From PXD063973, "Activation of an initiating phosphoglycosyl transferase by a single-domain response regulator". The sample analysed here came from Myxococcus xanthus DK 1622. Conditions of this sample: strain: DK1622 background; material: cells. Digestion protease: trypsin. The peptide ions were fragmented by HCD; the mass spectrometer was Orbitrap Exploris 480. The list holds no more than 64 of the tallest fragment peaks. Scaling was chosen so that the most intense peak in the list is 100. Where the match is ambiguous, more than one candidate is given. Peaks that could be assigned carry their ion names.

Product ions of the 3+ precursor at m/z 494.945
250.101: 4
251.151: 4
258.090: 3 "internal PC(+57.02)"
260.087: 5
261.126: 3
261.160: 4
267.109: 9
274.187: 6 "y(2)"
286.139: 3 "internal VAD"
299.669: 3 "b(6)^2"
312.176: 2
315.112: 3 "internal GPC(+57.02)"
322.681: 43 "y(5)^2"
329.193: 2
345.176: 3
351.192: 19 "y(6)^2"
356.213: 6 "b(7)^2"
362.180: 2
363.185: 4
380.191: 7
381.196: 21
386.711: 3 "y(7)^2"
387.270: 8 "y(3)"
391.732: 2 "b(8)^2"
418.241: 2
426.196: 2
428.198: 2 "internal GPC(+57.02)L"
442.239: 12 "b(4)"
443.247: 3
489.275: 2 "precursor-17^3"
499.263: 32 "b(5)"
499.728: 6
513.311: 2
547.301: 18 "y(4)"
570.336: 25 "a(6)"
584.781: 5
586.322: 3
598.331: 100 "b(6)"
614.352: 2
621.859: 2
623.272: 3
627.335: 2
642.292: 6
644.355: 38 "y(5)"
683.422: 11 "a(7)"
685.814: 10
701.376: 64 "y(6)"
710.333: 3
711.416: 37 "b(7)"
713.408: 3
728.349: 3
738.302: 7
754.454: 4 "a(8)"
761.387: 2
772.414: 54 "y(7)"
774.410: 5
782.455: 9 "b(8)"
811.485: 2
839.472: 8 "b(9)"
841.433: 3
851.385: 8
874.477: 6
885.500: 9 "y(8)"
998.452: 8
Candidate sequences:
1. RVADGVLAGPC(+57.02)LVR (confidence 99%)
PTMs: carbamidomethylation on C11 | Backbone bonds with an ion: 9 of 13 | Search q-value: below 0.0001 | Protein: Serine/threonine protein kinase (MXAN_1892, Q1DB36) | Position in protein: 59-72 | Neutral mass: 1481.813 Da
Looks chimeric with: LSDGLFLDC(+57.02)C(+57.02)RK/3 at m/z 495.24, with y(4) 623.272, y(5) 738.302, y(6) 851.385, y(7) 998.452